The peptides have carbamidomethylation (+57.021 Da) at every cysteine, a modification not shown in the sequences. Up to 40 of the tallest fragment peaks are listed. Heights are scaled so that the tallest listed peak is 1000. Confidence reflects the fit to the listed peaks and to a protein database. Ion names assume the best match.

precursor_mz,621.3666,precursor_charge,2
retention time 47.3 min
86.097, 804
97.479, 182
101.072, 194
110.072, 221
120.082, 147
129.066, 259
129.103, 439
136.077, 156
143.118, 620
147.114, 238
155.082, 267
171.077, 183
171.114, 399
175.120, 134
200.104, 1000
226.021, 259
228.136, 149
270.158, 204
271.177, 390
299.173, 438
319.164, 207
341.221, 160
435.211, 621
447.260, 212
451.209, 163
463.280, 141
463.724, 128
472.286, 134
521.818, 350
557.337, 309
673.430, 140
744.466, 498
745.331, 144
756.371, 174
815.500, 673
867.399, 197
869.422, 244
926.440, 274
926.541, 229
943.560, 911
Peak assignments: 86.097: Imm-L/I, 101.072: a(2), 129.066: b(2), 129.103: y(1)-H2O, 143.118: internal AV-CO, 147.114: y(1), 171.114: internal AV, 200.104: b(3), 228.136: internal VQ, 271.177: a(4), 299.173: b(4), 319.164: y(3), 447.260: y(4), 463.280: y(9)-H2O^2, 472.286: y(9)^2, 521.818: y(10)^2, 557.337: y(11)^2, 673.430: y(6), 744.466: y(7), 815.500: y(8), 926.541: y(9)-NH3, 943.560: y(9)
Interpretation: GAAVQAAILKGDK, probability 99%
PTMs: none | Chemical formula: C54H96N16O17 | Monoisotopic mass: 1240.7139 Da | Explained intensity: 69% | Bond coverage: 9 of 12 | Cleavage: one end was not made by the enzyme | Order not fixed by the main ion series: G1-A2, G11-D12

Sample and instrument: Cleaved with trypsin. The peptide ions were fragmented by HCD; the mass spectrometer was Q Exactive.